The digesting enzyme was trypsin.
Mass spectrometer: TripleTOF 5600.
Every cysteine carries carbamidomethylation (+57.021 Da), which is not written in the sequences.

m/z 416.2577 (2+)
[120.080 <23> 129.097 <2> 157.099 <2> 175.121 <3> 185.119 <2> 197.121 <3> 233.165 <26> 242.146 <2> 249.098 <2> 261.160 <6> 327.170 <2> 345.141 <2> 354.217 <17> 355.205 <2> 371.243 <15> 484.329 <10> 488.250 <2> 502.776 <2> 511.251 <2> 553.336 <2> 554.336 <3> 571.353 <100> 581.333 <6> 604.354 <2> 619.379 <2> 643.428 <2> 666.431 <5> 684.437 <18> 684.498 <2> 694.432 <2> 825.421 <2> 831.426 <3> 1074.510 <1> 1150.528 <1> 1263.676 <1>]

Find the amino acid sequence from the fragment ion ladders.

Converting the precursor at m/z 416.2577 (2+) to neutral mass gives 830.501 Da.

y ions: C-terminus first, starting mass water plus a proton (19.018):
y1 175.121: +156.103 = R
y3 371.243: +196.122 = possibly P + V
y4 484.329: +113.086 = L/I
y5 571.353: +87.024 = S
y6 684.437: +113.084 = L/I
MH+ - last y ion: 147.07 = F

Result: FLSL<gap 196.122>R, incomplete where a mass is shown. L stands for leucine or isoleucine, which have the same mass.

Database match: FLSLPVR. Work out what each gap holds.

PV accounts for the 196.122 gap (calc. 196.121).
Its calculated mass is 830.501 Da, and the precursor gives 830.501.

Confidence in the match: 0.99
Peak assignments: [(175.12, "y(1) +R"), (371.24, "y(3) +PV"), (484.33, "y(4) +L"), (571.35, "y(5) +S"), (684.44, "y(6) +L"), (261.16, "b(2) +FL"), (354.22, "y(3)-NH3"), (553.34, "y(5)-H2O"), (554.34, "y(5)-NH3"), (666.43, "y(6)-H2O"), (233.17, "a(2)"), (120.08, "immonium F")]